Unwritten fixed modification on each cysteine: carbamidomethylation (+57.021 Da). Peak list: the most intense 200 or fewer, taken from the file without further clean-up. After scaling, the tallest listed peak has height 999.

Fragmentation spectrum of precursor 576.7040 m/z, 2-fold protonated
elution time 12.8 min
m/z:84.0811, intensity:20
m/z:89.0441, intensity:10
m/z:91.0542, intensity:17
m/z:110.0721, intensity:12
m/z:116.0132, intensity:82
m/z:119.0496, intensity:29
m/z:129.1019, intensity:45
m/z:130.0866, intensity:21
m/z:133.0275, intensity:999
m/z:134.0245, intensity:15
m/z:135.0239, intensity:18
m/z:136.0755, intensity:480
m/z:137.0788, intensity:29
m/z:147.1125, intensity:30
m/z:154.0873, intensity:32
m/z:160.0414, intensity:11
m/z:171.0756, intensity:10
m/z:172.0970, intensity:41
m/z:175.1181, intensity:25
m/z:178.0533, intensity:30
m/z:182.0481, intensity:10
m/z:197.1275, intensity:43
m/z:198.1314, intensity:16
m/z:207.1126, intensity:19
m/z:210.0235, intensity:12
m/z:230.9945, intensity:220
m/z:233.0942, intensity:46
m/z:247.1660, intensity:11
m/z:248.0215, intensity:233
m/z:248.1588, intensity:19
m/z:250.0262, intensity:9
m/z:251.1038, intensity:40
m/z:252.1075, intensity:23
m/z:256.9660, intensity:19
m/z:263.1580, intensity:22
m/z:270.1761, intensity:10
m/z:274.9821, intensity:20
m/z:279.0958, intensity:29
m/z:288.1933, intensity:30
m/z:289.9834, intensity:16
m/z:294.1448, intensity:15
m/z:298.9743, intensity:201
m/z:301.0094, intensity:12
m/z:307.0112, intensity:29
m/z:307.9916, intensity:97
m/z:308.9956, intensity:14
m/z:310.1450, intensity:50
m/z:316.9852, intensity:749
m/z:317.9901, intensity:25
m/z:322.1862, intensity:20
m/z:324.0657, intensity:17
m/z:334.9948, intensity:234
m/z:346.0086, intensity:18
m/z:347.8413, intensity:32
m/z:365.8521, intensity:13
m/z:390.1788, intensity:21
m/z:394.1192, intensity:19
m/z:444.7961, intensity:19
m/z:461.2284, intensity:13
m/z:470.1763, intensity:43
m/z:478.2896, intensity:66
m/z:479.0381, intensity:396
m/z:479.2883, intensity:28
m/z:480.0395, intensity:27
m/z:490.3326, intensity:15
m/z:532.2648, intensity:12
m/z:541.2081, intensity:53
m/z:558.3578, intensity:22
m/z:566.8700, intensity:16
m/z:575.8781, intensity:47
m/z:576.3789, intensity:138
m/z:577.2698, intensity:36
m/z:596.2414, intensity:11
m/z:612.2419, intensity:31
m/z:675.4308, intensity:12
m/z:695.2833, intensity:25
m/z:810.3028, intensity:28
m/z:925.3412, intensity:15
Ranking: {"YDDM(ox)AACM(diox)K": "75%", "other": "25%"}
Identified fragments: imm K-NH3 (84.0811) | y1-H2O (129.1019) | y1-NH3 (130.0866) | imm Y (136.0755) | imm Y 13C (137.0788) | y1 (147.1125) | a2 (251.1038) | b2 (279.0958) | y2 (310.1450) | b3 (394.1192) | y3 (470.1763) | y4 (541.2081) | y5 (612.2419) | y6-CH4SO (695.2833) | y7-CH4SO (810.3028)

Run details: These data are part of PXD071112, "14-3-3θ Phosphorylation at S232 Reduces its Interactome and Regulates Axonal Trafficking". Taxon: Mus musculus. Conditions of this sample: material: cerebral cortex; genotype: Cre control; sex: male; time: 3 months of age; extract: anti-14-3-3θ immunoprecipitation. Protein cleavage by trypsin. Spectra were recorded on LTQ Orbitrap Velos using HCD fragmentation.